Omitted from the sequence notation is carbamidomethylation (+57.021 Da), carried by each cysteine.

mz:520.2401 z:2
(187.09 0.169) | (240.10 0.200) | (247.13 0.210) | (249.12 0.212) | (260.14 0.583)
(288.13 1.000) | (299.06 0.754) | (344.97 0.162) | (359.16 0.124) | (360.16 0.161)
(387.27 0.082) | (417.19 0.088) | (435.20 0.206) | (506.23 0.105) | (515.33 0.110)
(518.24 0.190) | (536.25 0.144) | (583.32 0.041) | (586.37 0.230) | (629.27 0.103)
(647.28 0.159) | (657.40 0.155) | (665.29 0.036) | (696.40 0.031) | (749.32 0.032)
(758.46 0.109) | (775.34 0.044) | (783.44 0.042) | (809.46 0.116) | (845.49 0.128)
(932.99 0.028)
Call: TWFTEQLD, 98%
Monoisotopic mass: 1038.4658 Da
Intensity explained: 52%
Neutral mass: 1038.466 Da
Stretches of unproven order: T1-W2, L7-D8
Labelled peaks: 247.13: y2, 288.13: b2, 435.20: b3, 536.25: b4, 665.29: b5, 417.19: b3-18, 518.24: b4-18, 647.28: b5-18, 775.34: b6-18, 260.14: a2, 249.12: int FT, 359.16: int TEQ

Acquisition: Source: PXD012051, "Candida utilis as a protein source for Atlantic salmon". Origin (species): Salmo salar. Atlantic salmon were fed a fishmeal control diet or diets with soybean meal and/or Candida utilis yeast to study distal intestine responses and plasma proteome changes. Plasma from four fish per diet (fishmeal, soybean meal, soybean meal plus 200 g/kg C. utilis, fishmeal plus 200 g/kg C. utilis) was sampled after 30 days of feeding and analysed by label-free proteomics. The sample: material: blood plasma. Digestion of the proteins employed trypsin. What were the spectra measured on? Q Exactive.